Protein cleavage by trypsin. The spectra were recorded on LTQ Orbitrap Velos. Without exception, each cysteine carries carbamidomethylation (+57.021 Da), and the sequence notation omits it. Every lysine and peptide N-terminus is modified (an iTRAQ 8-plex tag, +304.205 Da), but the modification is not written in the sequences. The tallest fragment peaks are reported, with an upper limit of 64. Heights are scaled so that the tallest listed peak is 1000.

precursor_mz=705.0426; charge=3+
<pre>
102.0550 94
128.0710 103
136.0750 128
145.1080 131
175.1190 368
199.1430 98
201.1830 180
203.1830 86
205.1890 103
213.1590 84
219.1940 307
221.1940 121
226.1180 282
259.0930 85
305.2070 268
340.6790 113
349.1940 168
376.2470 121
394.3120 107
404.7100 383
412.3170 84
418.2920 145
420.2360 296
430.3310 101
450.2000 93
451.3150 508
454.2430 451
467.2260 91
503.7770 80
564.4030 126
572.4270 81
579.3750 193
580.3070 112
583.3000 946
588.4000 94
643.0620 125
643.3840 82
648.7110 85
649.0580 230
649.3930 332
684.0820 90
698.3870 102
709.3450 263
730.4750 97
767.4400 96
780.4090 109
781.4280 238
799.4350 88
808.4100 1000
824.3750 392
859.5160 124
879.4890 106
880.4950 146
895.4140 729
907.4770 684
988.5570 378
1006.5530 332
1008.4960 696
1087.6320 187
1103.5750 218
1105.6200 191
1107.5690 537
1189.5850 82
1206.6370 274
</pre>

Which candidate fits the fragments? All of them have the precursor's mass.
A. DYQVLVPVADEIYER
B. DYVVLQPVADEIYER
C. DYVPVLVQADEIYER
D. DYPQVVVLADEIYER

DYPQVVVLADEIYER (D).

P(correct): 0.99
Fragment annotation: 175.1190 [y1 +R] | 467.2260 [y3 +YE] | 580.3070 [y4 +I] | 709.3450 [y5 +E] | 824.3750 [y6 +D] | 895.4140 [y7 +A] | 1008.4960 [y8 +L] | 1107.5690 [y9 +V] | 1206.6370 [y10 +V] | 420.2360 [b1 +D] | 583.3000 [b2 +Y] | 808.4100 [b4 +PQ] | 907.4770 [b5 +V] | 1006.5530 [b6 +V] | 1105.6200 [b7 +V] | 450.2000 [y3-17] | 988.5570 [b6-18] | 879.4890 [a5] | 199.1430 [internal VV] | 213.1590 [internal VL] | 226.1180 [internal PQ] | 102.0550 [immonium E] | 136.0750 [immonium Y]